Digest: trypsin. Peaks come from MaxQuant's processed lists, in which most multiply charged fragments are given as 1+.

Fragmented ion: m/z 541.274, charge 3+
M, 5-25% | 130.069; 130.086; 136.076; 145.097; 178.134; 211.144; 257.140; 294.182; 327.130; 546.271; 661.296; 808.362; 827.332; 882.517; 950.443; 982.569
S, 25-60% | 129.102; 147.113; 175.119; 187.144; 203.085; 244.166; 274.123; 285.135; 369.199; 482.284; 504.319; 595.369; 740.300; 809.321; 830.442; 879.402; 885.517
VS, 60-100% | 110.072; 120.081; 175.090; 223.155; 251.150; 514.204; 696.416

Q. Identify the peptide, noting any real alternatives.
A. HFGGDPESVTLLGHR - 99%

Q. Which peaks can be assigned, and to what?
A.
mz,ion
110.072,imm H
120.081,imm F
175.119,y1
257.140,a2
285.135,b2
327.130,internal GGDP
369.199,y3
482.284,y4
514.204,b5
595.369,y5
696.416,y6
740.300,b7
809.321,b8-18
827.332,b8
882.517,y8

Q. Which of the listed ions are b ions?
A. b2, b5, b7 and b8.

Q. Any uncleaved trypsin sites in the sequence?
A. No missed sites.

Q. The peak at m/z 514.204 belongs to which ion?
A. Peak at m/z 514.204, assigned b5: the first 5 residues (HFGGD), charge 1+.